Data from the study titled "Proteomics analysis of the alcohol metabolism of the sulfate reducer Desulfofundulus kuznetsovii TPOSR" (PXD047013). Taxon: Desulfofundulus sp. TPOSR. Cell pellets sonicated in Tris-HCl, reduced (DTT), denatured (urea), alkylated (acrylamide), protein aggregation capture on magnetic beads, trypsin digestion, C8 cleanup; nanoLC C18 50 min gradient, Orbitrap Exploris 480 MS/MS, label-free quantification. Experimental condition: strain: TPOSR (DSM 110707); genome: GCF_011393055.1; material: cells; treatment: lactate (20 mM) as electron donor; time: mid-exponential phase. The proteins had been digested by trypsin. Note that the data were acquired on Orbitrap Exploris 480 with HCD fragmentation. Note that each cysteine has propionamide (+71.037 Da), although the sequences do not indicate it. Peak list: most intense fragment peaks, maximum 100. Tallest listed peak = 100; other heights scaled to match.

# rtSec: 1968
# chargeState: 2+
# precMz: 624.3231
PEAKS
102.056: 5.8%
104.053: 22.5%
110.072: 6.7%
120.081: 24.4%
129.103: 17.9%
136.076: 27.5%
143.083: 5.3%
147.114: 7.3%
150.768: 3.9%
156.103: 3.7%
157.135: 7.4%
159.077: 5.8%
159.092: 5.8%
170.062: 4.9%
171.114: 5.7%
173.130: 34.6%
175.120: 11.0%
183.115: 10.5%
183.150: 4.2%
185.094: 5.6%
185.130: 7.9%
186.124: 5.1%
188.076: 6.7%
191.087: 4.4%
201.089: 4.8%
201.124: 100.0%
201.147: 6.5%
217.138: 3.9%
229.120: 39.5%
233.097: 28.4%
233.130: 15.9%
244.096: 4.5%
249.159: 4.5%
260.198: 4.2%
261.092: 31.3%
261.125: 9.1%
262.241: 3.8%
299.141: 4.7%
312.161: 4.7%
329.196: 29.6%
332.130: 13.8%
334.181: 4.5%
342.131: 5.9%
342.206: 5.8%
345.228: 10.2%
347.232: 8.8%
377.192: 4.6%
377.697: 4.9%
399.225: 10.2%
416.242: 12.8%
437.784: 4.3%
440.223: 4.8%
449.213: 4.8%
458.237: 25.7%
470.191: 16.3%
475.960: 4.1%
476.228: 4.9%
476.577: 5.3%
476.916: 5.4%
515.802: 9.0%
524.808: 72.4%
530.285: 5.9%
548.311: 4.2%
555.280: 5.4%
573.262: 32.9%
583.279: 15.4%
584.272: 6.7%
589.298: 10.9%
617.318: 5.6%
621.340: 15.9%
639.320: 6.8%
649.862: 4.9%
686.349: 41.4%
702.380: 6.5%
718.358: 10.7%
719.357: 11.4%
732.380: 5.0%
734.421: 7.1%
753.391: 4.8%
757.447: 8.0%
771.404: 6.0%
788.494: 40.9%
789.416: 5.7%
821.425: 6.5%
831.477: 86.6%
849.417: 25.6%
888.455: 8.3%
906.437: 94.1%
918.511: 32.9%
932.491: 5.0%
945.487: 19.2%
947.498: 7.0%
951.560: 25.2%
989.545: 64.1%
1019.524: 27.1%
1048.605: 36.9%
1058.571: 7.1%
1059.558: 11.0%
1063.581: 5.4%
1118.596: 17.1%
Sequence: DIIGYLDEPGR (very strong)
Modified residues: none; Precursor mass error: +9.8 ppm; Matched intensity: 32%; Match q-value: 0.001; Source protein: DNA mismatch repair protein MutL (mutL, A0A1M6BMI6); Residues: 511-521; Stretches of unproven order: D1-I2, P9-G10
Marked peaks: Imm-E at 102.06, Imm-Y at 136.08, y1 at 175.12, a2 at 201.12, b2 at 229.12, y3 at 329.20, int IGY at 334.18, int DEP at 342.13, b3 at 342.21, b4 at 399.23, y4-H2O at 440.22, y4 at 458.24, y5 at 573.26, y6 at 686.35, y7 at 849.42, y8 at 906.44, y9 at 1019.52